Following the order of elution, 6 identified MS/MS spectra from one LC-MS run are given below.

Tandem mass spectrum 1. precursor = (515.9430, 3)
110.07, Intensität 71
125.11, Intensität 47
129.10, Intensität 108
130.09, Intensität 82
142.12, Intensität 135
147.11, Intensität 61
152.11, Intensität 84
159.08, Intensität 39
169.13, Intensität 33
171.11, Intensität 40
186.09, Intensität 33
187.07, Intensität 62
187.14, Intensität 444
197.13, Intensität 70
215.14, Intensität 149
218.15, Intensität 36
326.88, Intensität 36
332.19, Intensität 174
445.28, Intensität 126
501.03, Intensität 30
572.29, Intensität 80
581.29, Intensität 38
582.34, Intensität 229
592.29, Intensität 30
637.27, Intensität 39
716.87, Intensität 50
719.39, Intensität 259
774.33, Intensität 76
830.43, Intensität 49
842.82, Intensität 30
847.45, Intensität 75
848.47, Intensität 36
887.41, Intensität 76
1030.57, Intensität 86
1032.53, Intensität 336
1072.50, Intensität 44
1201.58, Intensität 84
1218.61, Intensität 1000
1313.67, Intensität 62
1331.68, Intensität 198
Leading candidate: LTIGEGQQHHLGGAK (0.99)
Protein match: Fibrinogen gamma chain (FGG, P02679); Residues: 418-432
Labelled peaks:
110.07, Intensität 71 [imm. H]
125.11, Intensität 47 [n/a]
129.10, Intensität 108 [y1-18]
130.09, Intensität 82 [y1-17]
142.12, Intensität 135 [n/a]
147.11, Intensität 61 [y1]
152.11, Intensität 84 [n/a]
159.08, Intensität 39 [int(GE-28)]
169.13, Intensität 33 [n/a]
171.11, Intensität 40 [int(IG)]
186.09, Intensität 33 [int(GQ)]
187.07, Intensität 62 [int(GE)]
187.14, Intensität 444 [a2]
197.13, Intensität 70 [b2-18]
215.14, Intensität 149 [b2]
218.15, Intensität 36 [y2]
326.88, Intensität 36 [n/a]
332.19, Intensität 174 [y4]
445.28, Intensität 126 [y5]
501.03, Intensität 30 [n/a]
572.29, Intensität 80 [y11-18^2+]
581.29, Intensität 38 [y11^2+]
582.34, Intensität 229 [y6]
592.29, Intensität 30 [n/a]
637.27, Intensität 39 [n/a]
716.87, Intensität 50 [y14^2+]
719.39, Intensität 259 [y7]
774.33, Intensität 76 [n/a]
830.43, Intensität 49 [y8-17]
842.82, Intensität 30 [n/a]
847.45, Intensität 75 [y8]
848.47, Intensität 36 [n/a]
887.41, Intensität 76 [n/a]
1030.57, Intensität 86 [n/a]
1032.53, Intensität 336 [y10]
1072.50, Intensität 44 [n/a]
1201.58, Intensität 84 [y12-17]
1218.61, Intensität 1000 [n/a]
1313.67, Intensität 62 [y13-18]
1331.68, Intensität 198 [y13]

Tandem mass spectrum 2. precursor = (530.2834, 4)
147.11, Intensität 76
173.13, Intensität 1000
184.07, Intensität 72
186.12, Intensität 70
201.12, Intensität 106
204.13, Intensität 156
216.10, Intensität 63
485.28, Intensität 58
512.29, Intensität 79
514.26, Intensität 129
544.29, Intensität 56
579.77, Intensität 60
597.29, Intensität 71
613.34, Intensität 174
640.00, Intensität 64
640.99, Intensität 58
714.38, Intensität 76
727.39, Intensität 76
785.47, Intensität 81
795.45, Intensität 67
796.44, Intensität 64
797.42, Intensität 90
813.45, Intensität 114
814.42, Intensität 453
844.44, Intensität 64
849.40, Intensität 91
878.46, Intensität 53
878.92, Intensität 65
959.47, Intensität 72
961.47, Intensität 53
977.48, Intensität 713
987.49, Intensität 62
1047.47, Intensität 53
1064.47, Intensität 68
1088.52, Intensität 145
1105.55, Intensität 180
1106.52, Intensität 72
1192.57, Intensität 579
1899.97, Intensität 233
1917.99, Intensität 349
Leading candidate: SLQRLNTLSQYSRYGFGK (0.99)
Protein match: Ameloblastin (AMBN, Q9NP70); Residues: 52-69
Labelled peaks:
147.11, Intensität 76 [y1]
173.13, Intensität 1000 [a2]
184.07, Intensität 72 [n/a]
186.12, Intensität 70 [y2-18]
201.12, Intensität 106 [b2]
204.13, Intensität 156 [y2]
216.10, Intensität 63 [int(NT)]
485.28, Intensität 58 [b4]
512.29, Intensität 79 [int(QRLN)]
514.26, Intensität 129 [n/a]
544.29, Intensität 56 [n/a]
579.77, Intensität 60 [n/a]
597.29, Intensität 71 [n/a]
613.34, Intensität 174 [n/a]
640.00, Intensität 64 [y16^3+]
640.99, Intensität 58 [n/a]
714.38, Intensität 76 [n/a]
727.39, Intensität 76 [y6]
785.47, Intensität 81 [n/a]
795.45, Intensität 67 [b7-18]
796.44, Intensität 64 [b7-17]
797.42, Intensität 90 [n/a]
813.45, Intensität 114 [b7]
814.42, Intensität 453 [y7]
844.44, Intensität 64 [n/a]
849.40, Intensität 91 [n/a]
878.46, Intensität 53 [n/a]
878.92, Intensität 65 [n/a]
959.47, Intensität 72 [y8-18]
961.47, Intensität 53 [n/a]
977.48, Intensität 713 [y8]
987.49, Intensität 62 [n/a]
1047.47, Intensität 53 [n/a]
1064.47, Intensität 68 [n/a]
1088.52, Intensität 145 [y9-17]
1105.55, Intensität 180 [y9]
1106.52, Intensität 72 [n/a]
1192.57, Intensität 579 [y10]
1899.97, Intensität 233 [y16-18]
1917.99, Intensität 349 [y16]

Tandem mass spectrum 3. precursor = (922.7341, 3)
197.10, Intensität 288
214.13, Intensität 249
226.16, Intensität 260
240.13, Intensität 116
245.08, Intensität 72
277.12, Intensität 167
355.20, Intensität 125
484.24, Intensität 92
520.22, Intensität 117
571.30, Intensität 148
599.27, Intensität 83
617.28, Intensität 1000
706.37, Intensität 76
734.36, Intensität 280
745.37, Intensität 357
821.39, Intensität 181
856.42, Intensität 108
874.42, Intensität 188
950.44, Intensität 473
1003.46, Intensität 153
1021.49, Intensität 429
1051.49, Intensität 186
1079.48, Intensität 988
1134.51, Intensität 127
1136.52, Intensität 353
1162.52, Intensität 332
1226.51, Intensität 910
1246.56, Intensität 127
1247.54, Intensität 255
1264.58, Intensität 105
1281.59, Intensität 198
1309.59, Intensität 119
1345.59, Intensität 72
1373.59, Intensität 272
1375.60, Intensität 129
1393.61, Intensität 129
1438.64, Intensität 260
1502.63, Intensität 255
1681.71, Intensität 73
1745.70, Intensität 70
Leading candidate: GRPPYYSEEM(ox)FEQDFEKPKEED (0.99)
Protein match: Enamelin (ENAM, Q9NRM1); Residues: 210-231
Labelled peaks:
197.10, Intensität 288 [b2-17]
214.13, Intensität 249 [b2]
226.16, Intensität 260 [int(KP)]
240.13, Intensität 116 [n/a]
245.08, Intensität 72 [y2-18]
277.12, Intensität 167 [int(FE)]
355.20, Intensität 125 [int(EKP)]
484.24, Intensität 92 [int(PKEE)]
520.22, Intensität 117 [n/a]
571.30, Intensität 148 [b5]
599.27, Intensität 83 [y5-18]
617.28, Intensität 1000 [y5]
706.37, Intensität 76 [a6]
734.36, Intensität 280 [b6]
745.37, Intensität 357 [y6]
821.39, Intensität 181 [b7]
856.42, Intensität 108 [n/a]
874.42, Intensität 188 [y7]
950.44, Intensität 473 [b8]
1003.46, Intensität 153 [y8-18]
1021.49, Intensität 429 [y8]
1051.49, Intensität 186 [a9]
1079.48, Intensität 988 [b9]
1134.51, Intensität 127 [n/a]
1136.52, Intensität 353 [y9]
1162.52, Intensität 332 [b10-64]
1226.51, Intensität 910 [b10]
1246.56, Intensität 127 [y10-18]
1247.54, Intensität 255 [y10-17]
1264.58, Intensität 105 [y10]
1281.59, Intensität 198 [n/a]
1309.59, Intensität 119 [b11-64]
1345.59, Intensität 72 [a11]
1373.59, Intensität 272 [b11]
1375.60, Intensität 129 [y11-18]
1393.61, Intensität 129 [y11]
1438.64, Intensität 260 [b12-64]
1502.63, Intensität 255 [b12]
1681.71, Intensität 73 [b14-64]
1745.70, Intensität 70 [b14]

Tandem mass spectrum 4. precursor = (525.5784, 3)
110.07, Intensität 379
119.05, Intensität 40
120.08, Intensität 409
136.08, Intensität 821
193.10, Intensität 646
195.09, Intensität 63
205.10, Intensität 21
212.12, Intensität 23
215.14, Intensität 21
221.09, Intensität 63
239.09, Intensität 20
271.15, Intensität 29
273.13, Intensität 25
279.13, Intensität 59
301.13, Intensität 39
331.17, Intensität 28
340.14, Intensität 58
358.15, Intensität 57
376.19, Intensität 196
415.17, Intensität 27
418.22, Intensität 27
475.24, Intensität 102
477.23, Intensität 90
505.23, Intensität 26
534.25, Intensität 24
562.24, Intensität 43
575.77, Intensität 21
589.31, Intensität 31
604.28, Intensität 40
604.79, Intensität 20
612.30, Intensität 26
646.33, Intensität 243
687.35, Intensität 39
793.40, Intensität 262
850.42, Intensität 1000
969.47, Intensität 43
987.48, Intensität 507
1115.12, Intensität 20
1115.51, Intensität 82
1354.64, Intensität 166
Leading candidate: GYFGYHGFGGRPPY (0.99)
Protein match: Enamelin (ENAM, Q9NRM1); Residues: 201-214
Labelled peaks:
110.07, Intensität 379 [imm. H]
119.05, Intensität 40 [n/a]
120.08, Intensität 409 [imm. F]
136.08, Intensität 821 [imm. Y]
193.10, Intensität 646 [a2]
195.09, Intensität 63 [int(HG)]
205.10, Intensität 21 [int(FG)]
212.12, Intensität 23 [n/a]
215.14, Intensität 21 [n/a]
221.09, Intensität 63 [b2]
239.09, Intensität 20 [n/a]
271.15, Intensität 29 [int(GGR)]
273.13, Intensität 25 [int(YH-28)]
279.13, Intensität 59 [y2]
301.13, Intensität 39 [int(YH)]
331.17, Intensität 28 [n/a]
340.14, Intensität 58 [n/a]
358.15, Intensität 57 [int(GYH)]
376.19, Intensität 196 [y3]
415.17, Intensität 27 [int(GYHG)]
418.22, Intensität 27 [int(FGGR)]
475.24, Intensität 102 [n/a]
477.23, Intensität 90 [n/a]
505.23, Intensität 26 [n/a]
534.25, Intensität 24 [n/a]
562.24, Intensität 43 [n/a]
575.77, Intensität 21 [y10^2+]
589.31, Intensität 31 [y5]
604.28, Intensität 40 [y11^2+]
604.79, Intensität 20 [n/a]
612.30, Intensität 26 [n/a]
646.33, Intensität 243 [y6]
687.35, Intensität 39 [n/a]
793.40, Intensität 262 [y7]
850.42, Intensität 1000 [y8]
969.47, Intensität 43 [n/a]
987.48, Intensität 507 [y9]
1115.12, Intensität 20 [n/a]
1115.51, Intensität 82 [n/a]
1354.64, Intensität 166 [y12]

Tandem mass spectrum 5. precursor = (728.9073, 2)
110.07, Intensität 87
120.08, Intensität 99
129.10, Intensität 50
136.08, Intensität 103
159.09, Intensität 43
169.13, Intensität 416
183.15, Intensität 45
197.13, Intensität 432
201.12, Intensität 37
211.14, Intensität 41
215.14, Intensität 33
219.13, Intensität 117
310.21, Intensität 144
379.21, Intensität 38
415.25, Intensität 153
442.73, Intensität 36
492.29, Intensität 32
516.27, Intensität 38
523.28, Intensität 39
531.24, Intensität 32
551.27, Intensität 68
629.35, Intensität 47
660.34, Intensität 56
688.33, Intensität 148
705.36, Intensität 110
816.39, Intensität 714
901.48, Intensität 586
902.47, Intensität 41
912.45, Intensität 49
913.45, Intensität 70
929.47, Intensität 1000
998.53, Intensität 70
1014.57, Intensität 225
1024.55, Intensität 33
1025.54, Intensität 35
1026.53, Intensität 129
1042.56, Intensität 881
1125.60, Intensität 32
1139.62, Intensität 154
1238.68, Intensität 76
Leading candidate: GGWLHHQIIPVLS (0.99)
Protein match: Amelogenin, X isoform (AMELX, Q99217); Residues: 58-70
Labelled peaks:
110.07, Intensität 87 [imm. H]
120.08, Intensität 99 [n/a]
129.10, Intensität 50 [n/a]
136.08, Intensität 103 [n/a]
159.09, Intensität 43 [imm. W]
169.13, Intensität 416 [int(PV-28)]
183.15, Intensität 45 [int(IP-28)]
197.13, Intensität 432 [int(PV)]
201.12, Intensität 37 [y2-18]
211.14, Intensität 41 [int(IP)]
215.14, Intensität 33 [n/a]
219.13, Intensität 117 [y2]
310.21, Intensität 144 [int(IPV)]
379.21, Intensität 38 [int(HQI)]
415.25, Intensität 153 [y4]
442.73, Intensität 36 [n/a]
492.29, Intensität 32 [int(HQII)]
516.27, Intensität 38 [int(LHHQ)]
523.28, Intensität 39 [a5]
531.24, Intensität 32 [n/a]
551.27, Intensität 68 [b5]
629.35, Intensität 47 [n/a]
660.34, Intensität 56 [a6]
688.33, Intensität 148 [b6]
705.36, Intensität 110 [n/a]
816.39, Intensität 714 [b7]
901.48, Intensität 586 [a8]
902.47, Intensität 41 [n/a]
912.45, Intensität 49 [b8-17]
913.45, Intensität 70 [n/a]
929.47, Intensität 1000 [b8]
998.53, Intensität 70 [n/a]
1014.57, Intensität 225 [a9]
1024.55, Intensität 33 [b9-18]
1025.54, Intensität 35 [b9-17]
1026.53, Intensität 129 [n/a]
1042.56, Intensität 881 [b9]
1125.60, Intensität 32 [n/a]
1139.62, Intensität 154 [b10]
1238.68, Intensität 76 [b11]

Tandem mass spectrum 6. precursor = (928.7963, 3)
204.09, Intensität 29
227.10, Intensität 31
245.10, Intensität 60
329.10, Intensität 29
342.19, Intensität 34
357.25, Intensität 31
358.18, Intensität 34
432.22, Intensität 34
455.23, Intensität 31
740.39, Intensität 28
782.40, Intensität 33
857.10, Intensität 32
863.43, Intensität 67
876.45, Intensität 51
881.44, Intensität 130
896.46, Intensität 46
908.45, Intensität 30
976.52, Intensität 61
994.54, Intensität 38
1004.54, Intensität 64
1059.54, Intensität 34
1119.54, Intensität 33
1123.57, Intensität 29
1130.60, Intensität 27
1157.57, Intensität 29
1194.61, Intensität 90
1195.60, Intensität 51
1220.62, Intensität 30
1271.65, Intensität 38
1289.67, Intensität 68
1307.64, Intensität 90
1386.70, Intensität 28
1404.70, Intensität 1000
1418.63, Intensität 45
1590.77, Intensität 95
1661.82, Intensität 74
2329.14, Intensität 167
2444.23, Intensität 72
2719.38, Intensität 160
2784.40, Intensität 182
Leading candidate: PPM(ox)LPDLTLEAWPSTDKTKREEVD (0.98)
Protein match: Amelogenin, X isoform (AMELX, Q99217); Residues: 168-191
Labelled peaks:
204.09, Intensität 29 [n/a]
227.10, Intensität 31 [n/a]
245.10, Intensität 60 [int(PM(ox))]
329.10, Intensität 29 [n/a]
342.19, Intensität 34 [n/a]
357.25, Intensität 31 [n/a]
358.18, Intensität 34 [int(PM(ox)L)]
432.22, Intensität 34 [n/a]
455.23, Intensität 31 [b4]
740.39, Intensität 28 [n/a]
782.40, Intensität 33 [n/a]
857.10, Intensität 32 [n/a]
863.43, Intensität 67 [b8-18]
876.45, Intensität 51 [y7]
881.44, Intensität 130 [b8]
896.46, Intensität 46 [n/a]
908.45, Intensität 30 [n/a]
976.52, Intensität 61 [b9-18]
994.54, Intensität 38 [b9]
1004.54, Intensität 64 [y8]
1059.54, Intensität 34 [y18^2+]
1119.54, Intensität 33 [y9]
1123.57, Intensität 29 [b10]
1130.60, Intensität 27 [b11-64]
1157.57, Intensität 29 [n/a]
1194.61, Intensität 90 [b11]
1195.60, Intensität 51 [n/a]
1220.62, Intensität 30 [y10]
1271.65, Intensität 38 [n/a]
1289.67, Intensität 68 [n/a]
1307.64, Intensität 90 [y11]
1386.70, Intensität 28 [y12-18]
1404.70, Intensität 1000 [y12]
1418.63, Intensität 45 [n/a]
1590.77, Intensität 95 [y13]
1661.82, Intensität 74 [y14]
2329.14, Intensität 167 [n/a]
2444.23, Intensität 72 [n/a]
2719.38, Intensität 160 [n/a]
2784.40, Intensität 182 [n/a]

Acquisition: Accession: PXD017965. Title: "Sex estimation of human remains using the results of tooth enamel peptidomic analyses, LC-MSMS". Source organism: Homo sapiens. Conditions of this sample: material: tooth enamel (archaeological remains). No protease digestion was performed before the peptides were measured. Which instrument? Q Exactive.